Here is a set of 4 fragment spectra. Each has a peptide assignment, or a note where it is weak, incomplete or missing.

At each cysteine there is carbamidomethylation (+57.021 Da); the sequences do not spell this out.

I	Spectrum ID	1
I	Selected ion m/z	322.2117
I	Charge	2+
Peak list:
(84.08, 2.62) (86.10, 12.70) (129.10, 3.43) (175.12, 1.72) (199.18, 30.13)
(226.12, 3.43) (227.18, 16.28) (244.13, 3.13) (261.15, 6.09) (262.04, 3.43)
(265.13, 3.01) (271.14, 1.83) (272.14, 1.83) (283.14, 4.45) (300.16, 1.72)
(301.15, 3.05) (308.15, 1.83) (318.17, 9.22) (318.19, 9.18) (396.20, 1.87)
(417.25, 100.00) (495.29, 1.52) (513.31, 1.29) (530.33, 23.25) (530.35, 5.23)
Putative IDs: unknown

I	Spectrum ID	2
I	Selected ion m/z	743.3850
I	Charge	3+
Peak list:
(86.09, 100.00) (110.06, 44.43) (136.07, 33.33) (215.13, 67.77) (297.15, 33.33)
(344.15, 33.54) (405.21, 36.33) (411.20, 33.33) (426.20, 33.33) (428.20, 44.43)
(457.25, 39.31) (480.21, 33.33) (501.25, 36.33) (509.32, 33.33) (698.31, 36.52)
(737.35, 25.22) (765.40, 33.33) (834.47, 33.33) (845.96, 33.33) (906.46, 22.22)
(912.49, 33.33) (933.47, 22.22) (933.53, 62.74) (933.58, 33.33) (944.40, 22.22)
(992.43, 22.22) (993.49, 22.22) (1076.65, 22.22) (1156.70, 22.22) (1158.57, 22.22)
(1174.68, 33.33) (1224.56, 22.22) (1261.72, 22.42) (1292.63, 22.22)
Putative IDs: no reliable match

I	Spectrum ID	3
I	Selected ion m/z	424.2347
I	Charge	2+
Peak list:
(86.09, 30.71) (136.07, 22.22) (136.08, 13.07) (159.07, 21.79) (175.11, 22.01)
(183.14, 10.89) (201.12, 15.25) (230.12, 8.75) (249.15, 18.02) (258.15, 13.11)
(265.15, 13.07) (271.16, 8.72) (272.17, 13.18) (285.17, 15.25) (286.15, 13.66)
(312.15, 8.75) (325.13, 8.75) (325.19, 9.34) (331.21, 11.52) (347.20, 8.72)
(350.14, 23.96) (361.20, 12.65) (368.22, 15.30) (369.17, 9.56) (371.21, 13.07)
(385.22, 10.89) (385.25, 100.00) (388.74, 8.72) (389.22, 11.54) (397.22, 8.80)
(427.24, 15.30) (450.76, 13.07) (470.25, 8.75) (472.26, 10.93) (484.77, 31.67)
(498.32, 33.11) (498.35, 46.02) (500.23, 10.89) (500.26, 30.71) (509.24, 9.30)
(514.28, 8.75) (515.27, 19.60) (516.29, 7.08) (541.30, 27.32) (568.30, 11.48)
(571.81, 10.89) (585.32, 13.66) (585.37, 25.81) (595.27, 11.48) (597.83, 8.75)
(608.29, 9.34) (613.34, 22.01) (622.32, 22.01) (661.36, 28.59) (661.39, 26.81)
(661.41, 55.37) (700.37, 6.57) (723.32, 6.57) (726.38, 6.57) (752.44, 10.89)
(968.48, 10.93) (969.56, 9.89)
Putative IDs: unidentified

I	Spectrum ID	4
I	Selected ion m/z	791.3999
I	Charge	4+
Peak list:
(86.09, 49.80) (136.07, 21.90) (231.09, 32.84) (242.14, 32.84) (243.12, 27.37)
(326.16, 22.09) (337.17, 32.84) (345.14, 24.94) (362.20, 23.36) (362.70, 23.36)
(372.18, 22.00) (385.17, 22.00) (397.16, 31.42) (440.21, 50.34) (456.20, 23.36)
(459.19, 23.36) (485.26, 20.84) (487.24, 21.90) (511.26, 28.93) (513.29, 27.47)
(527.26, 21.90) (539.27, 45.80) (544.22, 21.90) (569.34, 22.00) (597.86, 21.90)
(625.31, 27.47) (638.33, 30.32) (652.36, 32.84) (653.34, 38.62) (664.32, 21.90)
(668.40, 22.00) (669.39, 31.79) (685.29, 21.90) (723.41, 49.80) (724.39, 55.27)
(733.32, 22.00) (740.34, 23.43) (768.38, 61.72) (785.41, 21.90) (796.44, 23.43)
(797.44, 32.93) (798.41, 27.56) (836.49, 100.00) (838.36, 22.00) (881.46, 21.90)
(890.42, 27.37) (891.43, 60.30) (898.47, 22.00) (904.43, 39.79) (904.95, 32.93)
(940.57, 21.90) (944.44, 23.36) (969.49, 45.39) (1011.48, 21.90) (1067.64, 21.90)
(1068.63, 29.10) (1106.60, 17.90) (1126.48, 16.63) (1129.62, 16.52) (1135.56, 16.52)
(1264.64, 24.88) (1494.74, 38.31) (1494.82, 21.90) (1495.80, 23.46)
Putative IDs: none found

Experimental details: Sample origin: Homo sapiens. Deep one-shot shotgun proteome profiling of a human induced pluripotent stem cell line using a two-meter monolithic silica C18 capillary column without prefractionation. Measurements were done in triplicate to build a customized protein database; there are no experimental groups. Digest: trypsin. Acquisition was done on TripleTOF 5600.